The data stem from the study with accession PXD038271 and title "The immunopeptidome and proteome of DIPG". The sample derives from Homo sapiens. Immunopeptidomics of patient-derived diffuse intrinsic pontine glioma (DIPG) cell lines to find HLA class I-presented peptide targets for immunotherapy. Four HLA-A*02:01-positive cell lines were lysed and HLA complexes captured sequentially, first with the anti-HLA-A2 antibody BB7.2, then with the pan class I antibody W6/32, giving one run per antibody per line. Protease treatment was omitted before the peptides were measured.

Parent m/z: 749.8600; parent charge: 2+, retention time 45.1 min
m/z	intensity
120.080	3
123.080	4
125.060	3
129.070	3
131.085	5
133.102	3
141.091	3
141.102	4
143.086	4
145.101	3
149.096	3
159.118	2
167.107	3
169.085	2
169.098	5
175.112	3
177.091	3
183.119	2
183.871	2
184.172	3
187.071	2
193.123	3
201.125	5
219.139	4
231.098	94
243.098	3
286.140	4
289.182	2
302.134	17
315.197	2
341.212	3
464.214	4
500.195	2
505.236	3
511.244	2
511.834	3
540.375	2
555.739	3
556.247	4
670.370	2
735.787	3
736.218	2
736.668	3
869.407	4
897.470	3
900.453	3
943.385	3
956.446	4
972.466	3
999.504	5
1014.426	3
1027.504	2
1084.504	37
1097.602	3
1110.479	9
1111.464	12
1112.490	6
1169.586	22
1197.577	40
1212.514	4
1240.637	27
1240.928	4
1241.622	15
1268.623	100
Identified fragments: 141.102 [internal AP-28], 169.098 [internal AP], 231.098 [y2], 243.098 [b2], 302.134 [y3], 500.195 [b4], 505.236 [b9-18^2], 869.407 [b7], 900.453 [y9], 956.446 [b8], 999.504 [y10], 1084.504 [b10], 1169.586 [a11], 1197.577 [b11], 1268.623 [b12]
Suggested sequence: [Acetyl]-AEEQVNRSAGLAPD
Probability: 99%
Competing matches: -
Mods: acetylation on the N-terminus
Molecular formula: C61H99N19O25
Theoretical neutral mass: 1497.7060 Da
Precursor mass error: -0.3 ppm
Explained intensity: 63%
Backbone bonds with an ion: 8 of 13
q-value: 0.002
Source protein: Adenosine 5'-monophosphoramidase HINT3 (HINT3, Q9NQE9)
Residues whose order the peaks leave open: A1-E2, E3-Q4, N6-R7, A9-G10, P13-D14